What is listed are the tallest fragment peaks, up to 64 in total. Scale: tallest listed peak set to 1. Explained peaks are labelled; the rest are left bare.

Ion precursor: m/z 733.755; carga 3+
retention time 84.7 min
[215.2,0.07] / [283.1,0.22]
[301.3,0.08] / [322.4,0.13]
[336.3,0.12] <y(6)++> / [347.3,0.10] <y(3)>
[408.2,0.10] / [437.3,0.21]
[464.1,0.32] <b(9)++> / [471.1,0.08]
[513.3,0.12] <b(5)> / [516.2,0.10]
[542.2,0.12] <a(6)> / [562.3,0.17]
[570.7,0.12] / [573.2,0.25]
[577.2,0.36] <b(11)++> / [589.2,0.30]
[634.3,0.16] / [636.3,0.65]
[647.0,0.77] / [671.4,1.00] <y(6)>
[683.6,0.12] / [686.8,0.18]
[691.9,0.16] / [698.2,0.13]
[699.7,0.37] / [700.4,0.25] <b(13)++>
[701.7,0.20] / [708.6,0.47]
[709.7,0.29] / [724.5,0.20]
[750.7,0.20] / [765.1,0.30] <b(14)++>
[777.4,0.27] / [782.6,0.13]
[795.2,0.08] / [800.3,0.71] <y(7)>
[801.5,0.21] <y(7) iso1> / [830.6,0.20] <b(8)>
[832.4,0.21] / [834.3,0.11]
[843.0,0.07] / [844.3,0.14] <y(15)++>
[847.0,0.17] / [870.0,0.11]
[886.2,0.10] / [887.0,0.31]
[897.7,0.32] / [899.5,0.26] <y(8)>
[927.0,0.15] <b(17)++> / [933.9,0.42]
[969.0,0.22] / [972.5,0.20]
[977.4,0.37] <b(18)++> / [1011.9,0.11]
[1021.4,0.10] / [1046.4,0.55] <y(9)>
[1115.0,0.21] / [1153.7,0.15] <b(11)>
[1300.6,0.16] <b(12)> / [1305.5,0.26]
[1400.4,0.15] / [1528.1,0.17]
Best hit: LGDKVGIFPILFVEPNLTAR [90%]
Chemical formula: C104H167N25O27
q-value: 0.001
Source protein: E3 ubiquitin-protein ligase SH3RF2 (SH3RF2, Q8TEC5)
Protein positions: 235-254
Taxon: Homo sapiens
Neutral mass: 2198.243 Da

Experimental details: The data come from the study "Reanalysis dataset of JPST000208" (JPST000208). Sample species: Homo sapiens. Recorded for this sample: material: cultured cells; health: colorectal cancer; mixed cell lines: SW480 (non-metastatic) and SW620 (metastatic). Protein cleavage by trypsin. Source instrument: LTQ Orbitrap Velos. Fragment m/z values are accurate only to about 0.5.